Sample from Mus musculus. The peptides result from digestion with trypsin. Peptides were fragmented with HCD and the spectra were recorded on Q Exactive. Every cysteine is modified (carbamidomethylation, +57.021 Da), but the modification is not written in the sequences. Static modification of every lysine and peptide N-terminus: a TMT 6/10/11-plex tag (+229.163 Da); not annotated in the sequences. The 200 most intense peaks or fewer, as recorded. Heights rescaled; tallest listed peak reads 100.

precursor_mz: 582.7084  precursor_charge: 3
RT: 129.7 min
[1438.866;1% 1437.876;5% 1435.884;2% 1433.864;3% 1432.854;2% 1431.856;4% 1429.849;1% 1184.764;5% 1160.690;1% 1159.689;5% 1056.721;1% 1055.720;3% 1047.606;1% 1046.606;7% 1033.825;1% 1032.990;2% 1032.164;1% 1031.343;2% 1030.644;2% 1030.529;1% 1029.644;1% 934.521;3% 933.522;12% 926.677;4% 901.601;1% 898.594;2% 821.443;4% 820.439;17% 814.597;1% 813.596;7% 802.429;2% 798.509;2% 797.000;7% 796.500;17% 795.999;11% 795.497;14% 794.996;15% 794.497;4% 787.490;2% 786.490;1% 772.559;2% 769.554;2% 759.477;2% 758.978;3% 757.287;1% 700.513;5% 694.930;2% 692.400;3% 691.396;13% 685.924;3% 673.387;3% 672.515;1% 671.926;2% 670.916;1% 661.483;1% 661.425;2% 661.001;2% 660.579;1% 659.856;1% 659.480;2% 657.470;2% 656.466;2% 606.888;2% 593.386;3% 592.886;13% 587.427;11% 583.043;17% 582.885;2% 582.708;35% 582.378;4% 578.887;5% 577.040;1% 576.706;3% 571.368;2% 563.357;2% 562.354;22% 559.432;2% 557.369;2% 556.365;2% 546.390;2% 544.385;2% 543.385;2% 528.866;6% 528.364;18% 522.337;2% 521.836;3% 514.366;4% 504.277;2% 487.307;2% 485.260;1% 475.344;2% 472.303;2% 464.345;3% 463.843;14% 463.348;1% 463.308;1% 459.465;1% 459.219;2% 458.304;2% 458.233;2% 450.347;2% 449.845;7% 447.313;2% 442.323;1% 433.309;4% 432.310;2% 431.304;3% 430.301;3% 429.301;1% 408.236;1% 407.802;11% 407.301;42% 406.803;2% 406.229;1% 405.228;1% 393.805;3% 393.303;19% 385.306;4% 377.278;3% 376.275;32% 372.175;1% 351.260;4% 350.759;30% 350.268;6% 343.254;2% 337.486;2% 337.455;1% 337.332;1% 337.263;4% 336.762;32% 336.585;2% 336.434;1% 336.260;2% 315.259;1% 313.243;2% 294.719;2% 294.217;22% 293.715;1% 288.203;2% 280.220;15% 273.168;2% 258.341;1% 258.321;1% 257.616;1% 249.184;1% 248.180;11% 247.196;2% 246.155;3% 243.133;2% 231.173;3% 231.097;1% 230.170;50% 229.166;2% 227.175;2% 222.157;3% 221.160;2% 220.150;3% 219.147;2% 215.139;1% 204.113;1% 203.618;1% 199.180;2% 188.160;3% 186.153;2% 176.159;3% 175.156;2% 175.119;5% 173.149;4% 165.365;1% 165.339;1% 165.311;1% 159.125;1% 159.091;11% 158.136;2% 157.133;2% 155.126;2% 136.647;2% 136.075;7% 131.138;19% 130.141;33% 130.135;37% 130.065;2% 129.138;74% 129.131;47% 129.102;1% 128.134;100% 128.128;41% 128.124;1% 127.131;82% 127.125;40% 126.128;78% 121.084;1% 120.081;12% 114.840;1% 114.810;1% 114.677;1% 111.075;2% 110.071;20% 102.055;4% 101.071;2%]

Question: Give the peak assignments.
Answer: {"376.275": "y1", "562.354": "y2", "691.396": "y3", "820.439": "y4", "933.522": "y5", "1046.606": "y6", "1159.689": "y7", "587.427": "b1", "294.217": "b1 2+", "700.513": "b2", "350.759": "b2 2+", "813.596": "b3", "407.301": "b3 2+", "926.677": "b4", "463.843": "b4 2+", "1055.720": "b5", "528.364": "b5 2+", "1184.764": "b6", "592.886": "b6 2+", "685.924": "b7 2+", "273.168": "y2-NH3 2+", "673.387": "y3-H2O", "802.429": "y4-H2O", "559.432": "a1", "672.515": "a2", "576.706": "p-H2O 3+", "582.708": "p 3+", "199.180": "internal-IL-CO", "215.139": "internal-IE-CO", "227.175": "internal-IL", "243.133": "internal-IE", "372.175": "internal-IEE", "485.260": "internal-LIEE", "102.055": "imm E", "159.091": "imm W", "230.170": "cleaved tag", "126.128": "tag reporter", "127.125": "tag reporter", "127.131": "tag reporter", "128.124": "tag reporter", "128.128": "tag reporter", "128.134": "tag reporter", "129.131": "tag reporter", "129.138": "tag reporter", "130.135": "tag reporter", "130.141": "tag reporter", "131.138": "tag reporter", "231.173": "cleaved tag M+1", "294.719": "b1 2+ M+1", "351.260": "b2 2+ M+1", "377.278": "y1 M+1", "407.802": "b3 2+ M+1", "464.345": "b4 2+ M+1", "528.866": "b5 2+ M+1", "563.357": "y2 M+1", "577.040": "p-H2O 3+ M+1", "583.043": "p 3+ M+1", "593.386": "b6 2+ M+1", "692.400": "y3 M+1", "814.597": "b3 M+1", "821.443": "y4 M+1", "934.521": "y5 M+1", "1047.606": "y6 M+1", "1056.721": "b5 M+1", "1160.690": "y7 M+1"}

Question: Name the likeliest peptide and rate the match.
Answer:
1) KILIEEWK: near certain

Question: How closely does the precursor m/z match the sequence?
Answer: Calculated m/z 582.7093 implies an error of -1.5 ppm.